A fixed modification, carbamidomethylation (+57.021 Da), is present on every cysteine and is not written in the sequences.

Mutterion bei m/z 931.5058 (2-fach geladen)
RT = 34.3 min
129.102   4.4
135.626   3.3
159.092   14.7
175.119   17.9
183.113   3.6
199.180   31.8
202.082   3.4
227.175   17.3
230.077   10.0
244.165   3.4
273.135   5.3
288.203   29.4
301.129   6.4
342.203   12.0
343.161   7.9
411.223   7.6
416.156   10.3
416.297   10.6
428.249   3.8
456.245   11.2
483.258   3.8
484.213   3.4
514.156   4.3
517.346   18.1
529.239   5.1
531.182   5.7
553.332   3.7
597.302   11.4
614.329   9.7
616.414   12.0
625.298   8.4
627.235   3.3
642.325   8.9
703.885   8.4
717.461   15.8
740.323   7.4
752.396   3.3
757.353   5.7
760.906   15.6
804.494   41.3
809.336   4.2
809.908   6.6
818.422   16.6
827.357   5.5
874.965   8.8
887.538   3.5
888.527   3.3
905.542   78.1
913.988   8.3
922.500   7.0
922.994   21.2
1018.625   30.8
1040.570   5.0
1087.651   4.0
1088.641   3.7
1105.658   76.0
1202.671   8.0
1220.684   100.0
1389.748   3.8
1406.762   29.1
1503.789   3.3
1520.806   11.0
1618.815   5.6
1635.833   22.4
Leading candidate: LLDNWDSLTSTVTKLR
Estimated probability: 99%
Runners-up: none close
PTMs: none; Calculated monoisotopic mass: 1860.9945 Da; Precursor error: +1.4 ppm; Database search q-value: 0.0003
Explained peaks:
- y_1, 175.119
- y_2, 288.203
- y_3, 416.297
- y_4, 517.346
- y_5, 616.414
- y_6, 717.461
- y_7, 804.494
- y_8, 905.542
- y_9, 1018.625
- y_10, 1105.658
- y_10^2, 553.332
- y_11, 1220.684
- y_12, 1406.762
- y_12^2, 703.885
- y_13, 1520.806
- y_13^2, 760.906
- y_14, 1635.833
- y_14^2, 818.422
- y_15^2, 874.965
- b_2, 227.175
- b_3, 342.203
- b_4, 456.245
- b_5, 642.325
- b_6, 757.353
- y_8-H2O, 887.538
- y_10-H2O, 1087.651
- y_11-H2O, 1202.671
- y_12-NH3, 1389.748
- y_13-NH3, 1503.789
- y_13-NH3^2, 752.396
- y_14-NH3, 1618.815
- y_14-NH3^2, 809.908
- b_5-NH3, 625.298
- b_6-NH3, 740.323
- b_7-NH3, 827.357
- a_2, 199.180
- a_4, 428.249
- a_5, 614.329
- p-H2O^2, 922.500
- p-NH3^2, 922.994
- DN-CO internal, 202.082
- DN internal, 230.077
- NW-CO internal, 273.135
- NW internal, 301.129
- LDN internal, 343.161
- DNW internal, 416.156
- LDNW internal, 529.239
- DNWD internal, 531.182
- Imm-W, 159.092

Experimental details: Organism of origin: Ursus arctos arctos. Plasma proteomics of wild subadult Scandinavian brown bears sampled during hibernation (winter) and in the active state (summer). Paired winter and summer samples from the same bears allow identification of proteins linked to hibernation physiology. Experimental condition: material: blood plasma (EDTA); extract: 50K MWCO filter permeate. Digestion was done with trypsin. Fragmentation by HCD; spectra measured on Q Exactive HF.